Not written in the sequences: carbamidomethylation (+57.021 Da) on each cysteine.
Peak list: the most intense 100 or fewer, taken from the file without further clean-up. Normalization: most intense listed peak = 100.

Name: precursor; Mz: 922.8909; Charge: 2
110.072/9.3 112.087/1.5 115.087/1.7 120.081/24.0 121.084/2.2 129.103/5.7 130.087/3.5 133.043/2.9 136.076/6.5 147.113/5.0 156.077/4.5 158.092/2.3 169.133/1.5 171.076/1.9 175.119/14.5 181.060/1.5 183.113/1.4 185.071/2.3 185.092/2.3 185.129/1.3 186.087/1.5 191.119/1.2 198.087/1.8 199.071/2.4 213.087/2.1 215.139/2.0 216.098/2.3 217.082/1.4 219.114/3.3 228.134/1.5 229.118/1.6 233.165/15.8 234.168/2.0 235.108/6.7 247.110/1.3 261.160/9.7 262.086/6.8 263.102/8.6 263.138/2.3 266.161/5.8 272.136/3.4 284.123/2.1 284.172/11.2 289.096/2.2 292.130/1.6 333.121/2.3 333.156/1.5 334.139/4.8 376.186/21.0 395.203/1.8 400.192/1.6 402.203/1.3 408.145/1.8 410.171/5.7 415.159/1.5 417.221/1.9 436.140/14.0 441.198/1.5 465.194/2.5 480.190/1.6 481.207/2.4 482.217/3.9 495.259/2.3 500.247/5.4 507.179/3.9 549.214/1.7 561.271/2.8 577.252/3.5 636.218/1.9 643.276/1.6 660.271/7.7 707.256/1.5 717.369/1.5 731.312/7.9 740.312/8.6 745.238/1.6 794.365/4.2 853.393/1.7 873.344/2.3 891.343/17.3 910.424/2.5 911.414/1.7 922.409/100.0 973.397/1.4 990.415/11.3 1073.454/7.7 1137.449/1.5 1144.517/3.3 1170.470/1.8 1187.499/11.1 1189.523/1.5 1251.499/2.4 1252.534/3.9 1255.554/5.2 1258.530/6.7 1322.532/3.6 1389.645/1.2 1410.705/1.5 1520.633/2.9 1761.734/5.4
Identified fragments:
mz,ion
147.113,y1 +K
284.172,y2 +H
500.247,y4 +SE
660.271,y5 +C
731.312,y6 +A
891.343,y7 +C
990.415,y8 +V
1137.449,y9 +M[Oxidation]
1251.499,y10 +N
1322.532,y11 +A
261.160,b2 +IF
376.186,b3 +D
129.103,y1-H2O
130.087,y1-NH3
266.161,y2-H2O
395.203,y3-H2O
873.344,y7-H2O
973.397,y8-NH3
1073.454,y9-CH4SO
1187.499,y10-CH4SO
1258.530,y11-CH4SO
1520.633,y13-CH4SO
233.165,a2
333.121,int(ANM[Oxidation])
333.156,int(FAN)
334.139,int(DFA)
410.171,int(FDF)
480.190,int(FANM[Oxidation])
481.207,int(FDFA)
110.072,immonium H
120.081,immonium F
133.043,immonium C(cam)
121.084,immonium F iso1
234.168,a2 iso1
Possible identities:
#1 IFDFANM[Oxidation]VCACSEHK [99%]
Modifications: oxidation on M7
Monoisotopic mass: 1843.7692 Da
Mass error: -1.0 ppm
Cleavages seen: 12 of 14
Residues whose order the peaks leave open: I1-F2, S12-E13

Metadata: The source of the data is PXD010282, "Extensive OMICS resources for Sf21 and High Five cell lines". Organisms in this study: Spodoptera frugiperda and Trichoplusia ni. Cleavage enzyme: trypsin. Note that fragments of known charge are reported as if singly charged.